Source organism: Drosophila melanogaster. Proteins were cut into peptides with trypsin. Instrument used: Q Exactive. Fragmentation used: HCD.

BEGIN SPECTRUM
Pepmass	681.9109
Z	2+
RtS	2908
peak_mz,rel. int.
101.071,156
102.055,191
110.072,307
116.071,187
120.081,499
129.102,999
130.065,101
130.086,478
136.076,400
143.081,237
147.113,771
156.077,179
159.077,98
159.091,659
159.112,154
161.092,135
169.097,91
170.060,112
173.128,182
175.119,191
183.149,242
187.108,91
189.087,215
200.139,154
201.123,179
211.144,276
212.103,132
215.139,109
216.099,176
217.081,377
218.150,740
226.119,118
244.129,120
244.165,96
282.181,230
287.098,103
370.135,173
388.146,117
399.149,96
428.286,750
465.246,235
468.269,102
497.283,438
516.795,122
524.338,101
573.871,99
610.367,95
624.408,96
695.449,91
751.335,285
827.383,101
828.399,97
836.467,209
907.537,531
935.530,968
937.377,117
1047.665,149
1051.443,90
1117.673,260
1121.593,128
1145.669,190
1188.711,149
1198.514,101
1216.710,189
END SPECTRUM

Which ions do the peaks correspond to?
147.113 y1 +K, 218.150 y2 +A, 428.286 y4 +PL, 1047.665 y10, 524.338 y10²⁺, 573.871 y11²⁺ +V, 217.081 b2 +SE, 836.467 b8, 935.530 b9 +V, 468.269 b9²⁺, 516.795 b10²⁺ +P, 1145.669 b11 +L, 1216.710 b12 +A, 129.102 y1-H2O, 130.086 y1-NH3, 200.139 y2-H2O, 201.123 y2-NH3, 189.087 a2, 907.537 a9, 1117.673 a11, 1188.711 a12, 282.181 internal-PLA, 102.055 Imm-E

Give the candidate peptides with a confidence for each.
SEVPRPLGVPLAK (99%)

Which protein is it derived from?
Glucosidase 2 subunit beta (GCS2beta, Q9VJD1), residues 27 to 39.

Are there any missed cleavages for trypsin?
No missed sites.

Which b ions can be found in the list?
b2, b8, b9, b10, b11 and b12.